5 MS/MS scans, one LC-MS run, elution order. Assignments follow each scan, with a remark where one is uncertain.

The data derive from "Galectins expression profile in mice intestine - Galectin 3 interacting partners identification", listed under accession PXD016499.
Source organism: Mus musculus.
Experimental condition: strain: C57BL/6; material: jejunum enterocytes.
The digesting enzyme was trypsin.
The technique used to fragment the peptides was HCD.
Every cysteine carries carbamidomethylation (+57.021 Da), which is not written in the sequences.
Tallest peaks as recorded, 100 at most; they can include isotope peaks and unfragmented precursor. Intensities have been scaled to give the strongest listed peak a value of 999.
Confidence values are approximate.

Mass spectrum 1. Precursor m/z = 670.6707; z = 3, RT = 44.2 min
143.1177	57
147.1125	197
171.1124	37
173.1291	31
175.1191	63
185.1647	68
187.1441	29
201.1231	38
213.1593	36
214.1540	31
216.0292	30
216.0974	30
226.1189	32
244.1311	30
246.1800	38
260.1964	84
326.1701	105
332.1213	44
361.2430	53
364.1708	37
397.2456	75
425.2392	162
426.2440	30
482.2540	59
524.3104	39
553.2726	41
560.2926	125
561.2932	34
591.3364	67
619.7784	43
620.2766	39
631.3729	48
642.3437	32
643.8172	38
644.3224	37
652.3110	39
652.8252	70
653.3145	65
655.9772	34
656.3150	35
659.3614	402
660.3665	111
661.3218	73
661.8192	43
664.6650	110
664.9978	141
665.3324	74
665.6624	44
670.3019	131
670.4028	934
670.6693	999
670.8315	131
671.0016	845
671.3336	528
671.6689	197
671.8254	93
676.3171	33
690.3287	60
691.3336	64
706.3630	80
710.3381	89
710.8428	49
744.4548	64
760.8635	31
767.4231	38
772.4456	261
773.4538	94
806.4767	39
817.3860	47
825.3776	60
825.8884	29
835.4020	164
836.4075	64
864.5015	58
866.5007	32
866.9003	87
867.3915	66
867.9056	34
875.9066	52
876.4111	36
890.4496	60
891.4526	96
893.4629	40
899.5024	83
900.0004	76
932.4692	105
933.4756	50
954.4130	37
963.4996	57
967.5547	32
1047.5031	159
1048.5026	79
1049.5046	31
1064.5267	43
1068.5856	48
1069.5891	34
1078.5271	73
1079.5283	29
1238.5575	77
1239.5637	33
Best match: unknown
Precursor neutral mass: 2008.990 Da

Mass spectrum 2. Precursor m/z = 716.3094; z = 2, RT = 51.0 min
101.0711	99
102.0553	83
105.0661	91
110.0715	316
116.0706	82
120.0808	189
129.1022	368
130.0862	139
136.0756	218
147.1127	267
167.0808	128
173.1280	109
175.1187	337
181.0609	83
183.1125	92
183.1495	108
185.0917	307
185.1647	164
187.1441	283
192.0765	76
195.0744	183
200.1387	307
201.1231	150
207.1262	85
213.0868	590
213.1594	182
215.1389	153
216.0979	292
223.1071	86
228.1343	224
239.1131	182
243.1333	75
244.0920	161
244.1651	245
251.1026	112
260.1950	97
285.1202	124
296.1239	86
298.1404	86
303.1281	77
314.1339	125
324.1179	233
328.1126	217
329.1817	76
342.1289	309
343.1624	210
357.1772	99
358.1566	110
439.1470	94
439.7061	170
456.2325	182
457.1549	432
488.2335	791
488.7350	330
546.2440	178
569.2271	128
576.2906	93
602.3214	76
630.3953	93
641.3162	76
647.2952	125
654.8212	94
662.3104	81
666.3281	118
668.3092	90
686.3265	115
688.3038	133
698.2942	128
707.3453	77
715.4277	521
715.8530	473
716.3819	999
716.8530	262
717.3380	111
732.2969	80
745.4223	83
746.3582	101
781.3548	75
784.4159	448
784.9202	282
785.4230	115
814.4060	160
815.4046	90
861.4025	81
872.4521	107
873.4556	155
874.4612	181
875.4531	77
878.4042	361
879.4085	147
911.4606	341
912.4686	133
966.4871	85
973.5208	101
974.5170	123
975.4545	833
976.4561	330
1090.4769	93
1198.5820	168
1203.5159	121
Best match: (+26.02)-EGEDPPDGFM(+15.99)APK, high, 85%
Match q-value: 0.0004; Precursor neutral mass: 1430.604 Da
Identified fragments: y1 (147.1127) | y2 (244.1651) | y6 (666.3281) | y7 (781.3548) | y8 (878.4042) | y8++ (439.7061) | y9 (975.4545) | y9++ (488.2335) | y10 (1090.4769) | b2 (213.0868) | b3 (342.1289) | b4 (457.1549) | y1-H2O (129.1022) | y1-NH3 (130.0862) | y8-CH4SO (814.4060) | y9-CH4SO (911.4606) | y9-CH4SO++ (456.2325) | b2-H2O (195.0744) | b3-H2O (324.1179) | b4-H2O (439.1470) | a2 (185.0917) | a3 (314.1339) | immonium E (102.0553) | immonium F (120.0808) | y9++ isotope (488.7350) | y8-CH4SO isotope (815.4046) | y8 isotope (879.4085) | y9-CH4SO isotope (912.4686) | y9 isotope (976.4561)

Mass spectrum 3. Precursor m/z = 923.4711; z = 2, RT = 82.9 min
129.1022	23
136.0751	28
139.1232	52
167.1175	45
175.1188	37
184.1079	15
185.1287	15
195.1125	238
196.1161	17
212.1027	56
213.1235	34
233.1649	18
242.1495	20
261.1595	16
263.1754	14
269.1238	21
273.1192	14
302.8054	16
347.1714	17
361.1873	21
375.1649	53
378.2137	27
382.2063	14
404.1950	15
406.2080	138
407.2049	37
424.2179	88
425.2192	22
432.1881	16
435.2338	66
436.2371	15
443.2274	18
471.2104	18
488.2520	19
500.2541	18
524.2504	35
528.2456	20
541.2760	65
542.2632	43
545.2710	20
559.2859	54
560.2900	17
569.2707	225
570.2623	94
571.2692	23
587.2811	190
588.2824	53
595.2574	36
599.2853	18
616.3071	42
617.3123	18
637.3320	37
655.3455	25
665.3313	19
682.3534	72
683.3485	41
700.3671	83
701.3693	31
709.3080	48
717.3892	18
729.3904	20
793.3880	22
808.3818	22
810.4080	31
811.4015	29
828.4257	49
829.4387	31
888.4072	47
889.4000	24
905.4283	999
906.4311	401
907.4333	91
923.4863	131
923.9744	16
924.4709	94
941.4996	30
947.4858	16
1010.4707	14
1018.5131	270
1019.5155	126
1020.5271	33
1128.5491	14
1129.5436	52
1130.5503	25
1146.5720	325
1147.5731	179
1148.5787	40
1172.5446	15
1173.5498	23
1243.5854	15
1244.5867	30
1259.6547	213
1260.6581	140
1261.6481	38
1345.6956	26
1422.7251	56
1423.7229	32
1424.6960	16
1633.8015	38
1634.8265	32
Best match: (+42.01)-LGPNYLQIPVNCPYR, very low, 30%
Precursor neutral mass: 1844.928 Da
Identified fragments: y1 (175.1188) | y3 (435.2338) | y5 (709.3080) | y6 (808.3818) | y7 (905.4283) | y8 (1018.5131) | y9 (1146.5720) | y10 (1259.6547) | y11 (1422.7251) | y13 (1633.8015) | b2 (213.1235) | b4 (424.2179) | b5 (587.2811) | b6 (700.3671) | b7 (828.4257) | b8 (941.4996) | y7-NH3 (888.4072) | y9-NH3 (1129.5436) | b2-H2O (195.1125) | b4-H2O (406.2080) | b5-H2O (569.2707) | b6-H2O (682.3534) | b7-H2O (810.4080) | b7-NH3 (811.4015) | a2 (185.1287) | a5 (559.2859) | int(PN-CO) (184.1079) | int(PN) (212.1027) | int(LQ) (242.1495) | int(GPN) (269.1238) | int(PNY) (375.1649) | int(GPNY) (432.1881) | int(PNYL) (488.2520) | int(PNYLQ) (616.3071) | int(PNYLQI) (729.3904) | immonium Y (136.0751) | b2-H2O isotope (196.1161) | b4 isotope (425.2192) | y3 isotope (436.2371) | a5 isotope (560.2900) | b5 isotope (588.2824) | int(PNYLQ) isotope (617.3123) | b6 isotope (701.3693) | y7 isotope (906.4311) | y7 2nd isotope (907.4333) | y8 isotope (1019.5155) | y8 2nd isotope (1020.5271) | y9-NH3 isotope (1130.5503) | y9 isotope (1147.5731) | y9 2nd isotope (1148.5787) | y10 isotope (1260.6581) | y11 isotope (1423.7229)

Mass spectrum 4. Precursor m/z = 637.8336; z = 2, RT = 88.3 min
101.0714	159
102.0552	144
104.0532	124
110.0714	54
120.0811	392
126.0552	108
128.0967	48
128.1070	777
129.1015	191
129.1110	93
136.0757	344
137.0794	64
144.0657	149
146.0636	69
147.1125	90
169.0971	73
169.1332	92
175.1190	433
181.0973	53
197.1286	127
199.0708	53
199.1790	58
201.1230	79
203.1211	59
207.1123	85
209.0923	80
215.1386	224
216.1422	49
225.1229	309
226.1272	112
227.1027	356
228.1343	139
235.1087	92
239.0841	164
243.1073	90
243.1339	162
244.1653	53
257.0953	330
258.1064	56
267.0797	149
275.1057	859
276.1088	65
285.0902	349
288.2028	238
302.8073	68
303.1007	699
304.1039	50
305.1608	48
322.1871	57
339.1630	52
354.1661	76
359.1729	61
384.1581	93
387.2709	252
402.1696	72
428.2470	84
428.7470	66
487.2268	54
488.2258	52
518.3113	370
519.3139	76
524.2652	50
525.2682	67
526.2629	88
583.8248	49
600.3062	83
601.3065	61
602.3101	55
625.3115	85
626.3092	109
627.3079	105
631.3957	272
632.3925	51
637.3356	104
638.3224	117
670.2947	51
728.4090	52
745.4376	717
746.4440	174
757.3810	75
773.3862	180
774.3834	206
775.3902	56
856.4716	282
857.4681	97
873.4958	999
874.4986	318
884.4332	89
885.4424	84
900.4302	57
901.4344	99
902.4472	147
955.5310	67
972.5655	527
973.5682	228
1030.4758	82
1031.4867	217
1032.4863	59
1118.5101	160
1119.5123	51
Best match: (+42.01)-EMVQNLMVLR, moderate, 80%
Precursor neutral mass: 1273.653 Da
Identified fragments: y1 (175.1190) | y2 (288.2028) | y3 (387.2709) | y4 (518.3113) | y5 (631.3957) | y6 (745.4376) | y7 (873.4958) | y8 (972.5655) | b2 (303.1007) | b3 (402.1696) | y6-NH3 (728.4090) | y7-NH3 (856.4716) | y8-NH3 (955.5310) | b2-H2O (285.0902) | b3-H2O (384.1581) | a1 (144.0657) | a2 (275.1057) | int(VQ) (228.1343) | int(QN) (243.1073) | int(MVQ) (359.1729) | immonium Q (101.0714) | immonium E (102.0552) | immonium M (104.0532) | a2 isotope (276.1088) | b2 isotope (304.1039) | y4 isotope (519.3139) | y6 isotope (746.4440) | y7-NH3 isotope (857.4681) | y7 isotope (874.4986) | y8 isotope (973.5682)

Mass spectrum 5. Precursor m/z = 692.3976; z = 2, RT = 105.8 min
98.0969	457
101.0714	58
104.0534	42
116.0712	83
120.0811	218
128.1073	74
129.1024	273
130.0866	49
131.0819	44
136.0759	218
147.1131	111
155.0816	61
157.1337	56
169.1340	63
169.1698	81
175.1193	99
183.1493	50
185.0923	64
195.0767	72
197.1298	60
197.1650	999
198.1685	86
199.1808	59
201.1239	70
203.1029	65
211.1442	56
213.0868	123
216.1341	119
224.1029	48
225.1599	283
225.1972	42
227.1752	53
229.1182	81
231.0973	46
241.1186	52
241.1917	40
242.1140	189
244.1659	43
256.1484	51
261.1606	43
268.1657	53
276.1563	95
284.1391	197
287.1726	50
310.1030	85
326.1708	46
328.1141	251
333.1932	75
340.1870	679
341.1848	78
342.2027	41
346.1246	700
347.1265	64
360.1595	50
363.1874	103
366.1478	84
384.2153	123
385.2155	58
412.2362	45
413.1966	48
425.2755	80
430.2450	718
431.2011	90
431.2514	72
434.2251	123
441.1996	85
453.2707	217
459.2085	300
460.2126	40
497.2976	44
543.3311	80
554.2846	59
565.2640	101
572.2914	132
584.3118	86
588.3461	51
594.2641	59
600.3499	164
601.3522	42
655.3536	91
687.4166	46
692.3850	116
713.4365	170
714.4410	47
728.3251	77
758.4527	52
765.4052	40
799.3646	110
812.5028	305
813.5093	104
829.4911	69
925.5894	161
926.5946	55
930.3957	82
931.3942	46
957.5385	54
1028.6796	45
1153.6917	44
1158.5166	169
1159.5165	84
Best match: (+42.01)-TSDLIVLGLPWK, high, 85%
Formula: C66H106N14O18; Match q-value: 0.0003; Protein: TAR DNA-binding protein 43 (Tardbp, Q921F2); Precursor neutral mass: 1382.781 Da
Identified fragments: y1 (147.1131) | y2 (333.1932) | y3 (430.2450) | y4 (543.3311) | y5 (600.3499) | y6 (713.4365) | y7 (812.5028) | y8 (925.5894) | y10 (1153.6917) | b2 (231.0973) | b3 (346.1246) | b4 (459.2085) | b5 (572.2914) | y1-H2O (129.1024) | y1-NH3 (130.0866) | y3-H2O (412.2362) | b2-H2O (213.0868) | b3-H2O (328.1141) | b4-H2O (441.1996) | b5-H2O (554.2846) | a1 (116.0712) | a2 (203.1029) | int(GLP) (268.1657) | int(DLI) (342.2027) | b3 isotope (347.1265) | y3 isotope (431.2514) | b4 isotope (460.2126) | y5 isotope (601.3522) | y6 isotope (714.4410) | y7 isotope (813.5093) | y8 isotope (926.5946)